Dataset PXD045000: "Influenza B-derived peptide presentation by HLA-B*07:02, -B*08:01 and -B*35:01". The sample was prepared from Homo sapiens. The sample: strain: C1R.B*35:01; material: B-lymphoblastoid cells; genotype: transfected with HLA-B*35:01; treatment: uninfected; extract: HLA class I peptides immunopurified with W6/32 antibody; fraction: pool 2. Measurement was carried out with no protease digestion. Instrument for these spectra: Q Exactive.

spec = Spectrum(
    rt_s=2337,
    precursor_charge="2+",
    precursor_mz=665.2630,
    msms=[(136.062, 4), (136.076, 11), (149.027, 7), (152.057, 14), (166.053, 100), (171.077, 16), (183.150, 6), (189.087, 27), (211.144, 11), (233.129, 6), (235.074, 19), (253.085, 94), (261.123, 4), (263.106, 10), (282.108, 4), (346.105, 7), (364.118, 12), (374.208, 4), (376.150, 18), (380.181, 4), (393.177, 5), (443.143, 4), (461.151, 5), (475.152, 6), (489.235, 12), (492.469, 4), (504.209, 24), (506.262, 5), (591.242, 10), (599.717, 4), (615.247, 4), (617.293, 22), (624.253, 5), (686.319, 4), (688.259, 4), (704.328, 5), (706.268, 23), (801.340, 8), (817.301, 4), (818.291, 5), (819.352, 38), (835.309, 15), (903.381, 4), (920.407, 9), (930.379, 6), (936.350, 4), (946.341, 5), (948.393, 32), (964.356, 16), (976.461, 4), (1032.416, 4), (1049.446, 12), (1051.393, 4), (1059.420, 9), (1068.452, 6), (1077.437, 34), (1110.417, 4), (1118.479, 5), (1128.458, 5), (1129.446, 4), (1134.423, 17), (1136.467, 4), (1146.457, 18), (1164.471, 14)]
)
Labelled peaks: y1 166.053; y2 253.085; b2 211.144; b3 374.208; b4 489.235; b5 617.293; b6 704.328; b7 819.352; b8 948.393; b9 1077.437; b10 1164.471; y2-CH4SO 189.087; y2-H2O 235.074; y3-H2O 364.118; b6-H2O 686.319; b7-H2O 801.340; b8-H2O 930.379; b9-H2O 1059.420; b10-H2O 1146.457; a2 183.150; a9 1049.446; PY-CO internal 233.129; PY internal 261.123; PYD internal 376.150; SDEE internal 461.151; PYDQ internal 504.209; PYDQS internal 591.242; PYDQSD internal 706.268; imm Y 136.076
Sequence: LPYDQSDEESM[Oxidation]
Match probability: 0.85
Next best: PLYDQSDEESM[Oxidation], 0.10
These differ by one swap of neighbours.
Elemental formula: C54H80N12O25S; Precursor error: +2.7 ppm; Share of listed intensity explained: 72%; Bond coverage: 9 of 10; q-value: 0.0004; From protein: GPN-loop GTPase 3 (GPN3, Q9UHW5); Taxon: Homo sapiens; Precursor neutral mass: 1328.511 Da